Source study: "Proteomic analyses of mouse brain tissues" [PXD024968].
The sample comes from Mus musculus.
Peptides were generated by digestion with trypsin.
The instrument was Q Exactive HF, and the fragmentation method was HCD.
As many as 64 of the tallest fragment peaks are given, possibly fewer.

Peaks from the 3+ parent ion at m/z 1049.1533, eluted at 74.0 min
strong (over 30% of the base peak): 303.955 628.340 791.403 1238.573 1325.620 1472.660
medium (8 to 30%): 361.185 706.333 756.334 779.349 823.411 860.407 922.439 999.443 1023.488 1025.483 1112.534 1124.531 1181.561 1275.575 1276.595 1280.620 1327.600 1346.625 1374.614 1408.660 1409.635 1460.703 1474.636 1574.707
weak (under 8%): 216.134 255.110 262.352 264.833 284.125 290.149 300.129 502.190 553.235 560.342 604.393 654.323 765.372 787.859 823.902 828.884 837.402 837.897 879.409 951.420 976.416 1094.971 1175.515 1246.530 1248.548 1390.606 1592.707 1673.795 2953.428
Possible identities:
#1 C[+39.9949]DIDIRKDLYANNVM[+15.9949]SGGTTMYPGIADR (likely, 65%)
#2 something else (long shot, 35%)
Measured neutral mass: 3144.438 Da
Ions assigned: 290.149: y2 | 300.129: internal ANN | 361.185: y3 | 628.340: y6 | 756.334: b6 | 779.349: b13-NH3++ | 787.859: b13++ | 791.403: y7 | 828.884: b14-NH3++ | 837.402: b14++ | 837.897: b14++ M+1 | 922.439: y8 | 999.443: b8 | 1023.488: y9 | 1112.534: b9 | 1124.531: y10 | 1181.561: y11 | 1238.573: y12 | 1325.620: y13 | 1327.600: b24-H2O++ | 1346.625: b11 | 1460.703: b12 | 1472.660: y14 | 1574.707: b13 | 1673.795: b14